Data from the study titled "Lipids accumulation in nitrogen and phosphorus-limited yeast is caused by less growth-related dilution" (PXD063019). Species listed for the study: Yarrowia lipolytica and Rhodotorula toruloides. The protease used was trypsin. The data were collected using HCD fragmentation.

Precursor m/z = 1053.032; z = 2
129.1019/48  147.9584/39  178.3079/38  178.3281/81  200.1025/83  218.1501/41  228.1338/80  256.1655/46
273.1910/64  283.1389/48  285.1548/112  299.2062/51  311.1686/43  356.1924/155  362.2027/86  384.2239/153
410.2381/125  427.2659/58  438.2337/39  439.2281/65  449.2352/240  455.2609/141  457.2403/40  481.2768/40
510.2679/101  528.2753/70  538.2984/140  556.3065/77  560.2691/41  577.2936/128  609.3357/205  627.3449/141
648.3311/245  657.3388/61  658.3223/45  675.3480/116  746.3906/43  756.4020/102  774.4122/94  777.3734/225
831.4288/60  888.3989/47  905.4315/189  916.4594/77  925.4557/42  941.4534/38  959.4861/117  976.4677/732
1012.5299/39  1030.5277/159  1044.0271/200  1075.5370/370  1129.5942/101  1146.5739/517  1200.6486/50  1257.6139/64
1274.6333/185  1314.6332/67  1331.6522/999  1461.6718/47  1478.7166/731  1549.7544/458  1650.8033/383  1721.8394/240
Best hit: VGVQATAFGQAVAQEAQSGSAK (prob. 0.99)
Elemental formula: C89H145N27O32
Theoretical neutral mass: 2104.0549 Da
Explained intensity: 86%
Neutral mass: 2104.049 Da
Order not shown by the fragments: V1-V3, G19-S20, A21-K22
Explained peaks:
m/z 218.15: y2
m/z 362.20: y4
m/z 449.24: y5
m/z 577.29: y6
m/z 648.33: y7
m/z 777.37: y8
m/z 905.43: y9
m/z 976.47: y10
m/z 1075.54: y11
m/z 1146.57: y12
m/z 1274.63: y13
m/z 1331.65: y14
m/z 1478.72: y15
m/z 1549.75: y16
m/z 1650.80: y17
m/z 1721.84: y18
m/z 925.46: y19++
m/z 256.17: b3
m/z 384.22: b4
m/z 455.26: b5
m/z 556.31: b6
m/z 627.34: b7
m/z 774.41: b8
m/z 831.43: b9
m/z 959.49: b10
m/z 1030.53: b11
m/z 1129.59: b12
m/z 560.27: y6-NH3
m/z 888.40: y9-NH3
m/z 1257.61: y13-NH3
m/z 1314.63: y14-NH3
m/z 438.23: b5-NH3
m/z 538.30: b6-H2O
m/z 609.34: b7-H2O
m/z 756.40: b8-H2O
m/z 129.10: a2
m/z 427.27: a5
m/z 1044.03: p-H2O++
m/z 200.10: int. QA
m/z 228.13: int. VQ
m/z 285.15: int. GVQ
m/z 356.19: int. GVQA